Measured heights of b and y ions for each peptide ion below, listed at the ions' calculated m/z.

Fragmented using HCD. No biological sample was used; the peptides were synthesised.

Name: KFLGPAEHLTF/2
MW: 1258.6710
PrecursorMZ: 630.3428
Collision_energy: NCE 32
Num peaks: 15
166.086 100 y1
267.134 60 y2
276.171 12 b2
389.255 18 b3
440.737 78 b8++
497.279 15 b9++
517.277 12 y4
547.803 16 b10++
743.409 32 b7
814.409 12 y7
871.431 31 y8
880.468 66 b8
984.515 34 y9
993.552 37 b9
1131.583 11 y10

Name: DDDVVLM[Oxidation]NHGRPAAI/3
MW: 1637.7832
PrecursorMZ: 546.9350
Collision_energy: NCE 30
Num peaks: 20
132.102 2 y1
203.139 1 y2
231.061 45 b2
346.088 64 b3
361.209 1 y7++
371.229 7 y4
418.230 3 y8++
445.157 9 b4
491.748 19 y9++
527.330 2 y5
548.290 61 y10++
584.352 15 y6
597.824 100 y11++
647.358 36 y12++
704.872 50 y13++
721.410 7 y7
762.385 4 y14++
835.453 11 y8
982.489 5 y9
1095.573 4 y10

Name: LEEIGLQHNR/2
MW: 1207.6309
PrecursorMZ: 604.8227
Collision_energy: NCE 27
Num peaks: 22
175.119 5 y1
243.134 51 b2
289.162 12 y2
334.185 1 y5++
362.696 8 y6++
372.177 59 b3
419.238 20 y7++
426.221 21 y3
483.759 40 y8++
485.261 6 b4
542.282 7 b5
548.281 26 y9++
554.279 26 y4
655.366 4 b6
667.363 15 y5
724.385 100 y6
783.425 2 b7
837.469 32 y7
920.484 4 b8
966.512 40 y8
1034.526 2 b9
1095.554 5 y9

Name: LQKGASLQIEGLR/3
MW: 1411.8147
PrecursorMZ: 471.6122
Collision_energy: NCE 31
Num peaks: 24
175.119 20 y1
237.637 1 y4++
242.150 17 b2
288.203 3 y2
293.171 2 b6++
294.179 4 y5++
345.224 56 y3
349.713 9 b7++
370.245 2 b3
413.743 9 b8++
414.751 1 y7++
427.266 5 b4
474.267 90 y4
498.303 25 b5
585.336 32 b6
586.343 22 y11++
587.351 100 y5
650.373 2 y12++
715.410 24 y6
826.478 14 b8
828.494 3 y7
915.526 1 y8
939.562 1 b9
1043.584 2 y10

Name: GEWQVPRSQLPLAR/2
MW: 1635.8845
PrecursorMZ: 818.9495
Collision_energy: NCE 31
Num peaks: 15
175.119 33 y1
246.156 2 y2
373.151 8 b3
456.293 10 y4
501.209 11 b4
519.314 14 y9++
568.849 3 y10++
569.377 3 y5
600.278 12 b5
725.917 100 y12++
784.468 7 y7
1037.621 3 y9
1181.606 16 b10
1391.743 3 b12
1462.780 17 b13

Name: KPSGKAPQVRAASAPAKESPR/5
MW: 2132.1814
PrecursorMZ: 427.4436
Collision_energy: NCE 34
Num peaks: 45
136.589 2 y2++
157.097 13 b3++
175.119 26 y1
226.155 7 b2
249.655 1 b5++
272.172 19 y2
285.174 1 b6++
308.674 12 y5++
333.700 1 b7++
344.193 19 y6++
359.204 53 y3
370.208 17 b4
392.719 38 y7++
426.914 3 b13+++
428.238 8 y8++
447.253 4 y13+++
450.593 4 b14+++
471.754 2 y9++
488.246 100 y4
489.939 7 y14+++
498.303 6 b5
507.272 1 y10++
522.290 38 y15+++
542.791 1 y11++
545.969 13 y16+++
560.833 1 b11++
569.341 1 b6
588.667 3 y17+++
596.352 2 b12++
607.674 7 y18+++
616.341 35 y5
620.841 1 y12++
621.346 1 b19+++
636.685 10 y19+++
639.867 9 b13++
666.393 5 b7
670.376 5 y13++
675.386 21 b14++
687.378 26 y6
734.405 6 y14++
782.931 33 y15++
784.431 17 y7
818.450 15 y16++
855.468 1 y8
942.500 1 y9

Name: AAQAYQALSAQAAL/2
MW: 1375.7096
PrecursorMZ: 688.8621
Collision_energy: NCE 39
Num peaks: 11
132.102 53 y1
136.074 50 imm Y
143.081 56 b2
203.139 44 y2
271.140 100 b3
342.177 57 b4
505.241 22 b5
633.299 20 b6
704.336 29 b7
817.420 6 b8
904.452 10 b9

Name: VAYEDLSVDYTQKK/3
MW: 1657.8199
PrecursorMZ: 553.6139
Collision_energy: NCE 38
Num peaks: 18
147.113 57 y1
171.113 75 b2
275.208 35 y2
391.706 9 y6++
403.266 22 y3
441.240 12 y7++
484.756 20 y8++
504.314 49 y4
541.298 9 y9++
598.812 11 y10++
663.333 12 y11++
667.377 55 y5
782.404 86 y6
881.473 46 y7
968.505 100 y8
1081.589 21 y9
1196.616 27 y10
1325.658 10 y11